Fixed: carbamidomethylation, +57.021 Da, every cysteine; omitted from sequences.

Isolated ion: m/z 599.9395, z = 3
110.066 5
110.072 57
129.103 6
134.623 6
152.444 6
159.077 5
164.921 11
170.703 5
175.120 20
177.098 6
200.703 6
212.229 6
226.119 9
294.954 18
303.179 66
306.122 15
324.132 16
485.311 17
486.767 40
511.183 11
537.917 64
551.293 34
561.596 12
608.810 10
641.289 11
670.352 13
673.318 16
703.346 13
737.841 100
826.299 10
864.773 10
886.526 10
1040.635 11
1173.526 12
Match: DAHEEDELRAAEEQR, 0.99
Precursor mass error: +2.3 ppm
Protein match: Coiled-coil domain-containing protein 93 (CCDC93, Q567U6)
Residues: 238-252
Taxon: Homo sapiens
Neutral mass: 1796.797 Da
Order not fixed by the main ion series: L8-R9, A10-E13
Peak labels: y12^2 737.84 | y2 303.18 | y13^3 537.92 | Imm-H 110.07 | y8^2 486.77 | y9^2 551.29 | y1 175.12 | b3 324.13 | y11^2 673.32 | b3-18 306.12 | y6 703.35 | y14^3 561.60 | internal HEED 511.18 | b7 826.30 | y10^2 608.81 | a2 159.08

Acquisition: The sample derives from Homo sapiens. Which fragmentation method? HCD.